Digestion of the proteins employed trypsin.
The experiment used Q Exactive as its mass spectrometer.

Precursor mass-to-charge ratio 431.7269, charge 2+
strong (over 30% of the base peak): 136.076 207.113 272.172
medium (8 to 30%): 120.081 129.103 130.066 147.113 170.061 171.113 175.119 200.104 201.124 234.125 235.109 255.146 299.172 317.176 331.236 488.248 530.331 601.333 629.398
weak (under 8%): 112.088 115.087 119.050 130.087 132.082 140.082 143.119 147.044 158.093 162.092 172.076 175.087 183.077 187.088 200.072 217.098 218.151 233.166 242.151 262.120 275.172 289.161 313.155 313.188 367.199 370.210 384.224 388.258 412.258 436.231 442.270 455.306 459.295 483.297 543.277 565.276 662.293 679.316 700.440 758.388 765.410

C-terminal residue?
That is arginine (R).

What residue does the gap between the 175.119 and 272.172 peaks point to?
Observed difference: 97.053. Matching residue: proline (P). Residue mass: 97.053.

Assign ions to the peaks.
y1 175.119; y2 272.172; y4 488.248; y5 601.333; b2 262.120; y1-NH3 158.093; y2-NH3 255.146; a2 234.125; imm(R-NH3) 112.088; imm(F) 120.081

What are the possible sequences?
NFISEPR
Est. probability: 95%
Probably co-isolated: YAVAQLAK (2+), giving y1 147.113; y2 218.151; b2 235.109; y3 331.236; y4 459.295; y5 530.331; y6 629.398; y7 700.440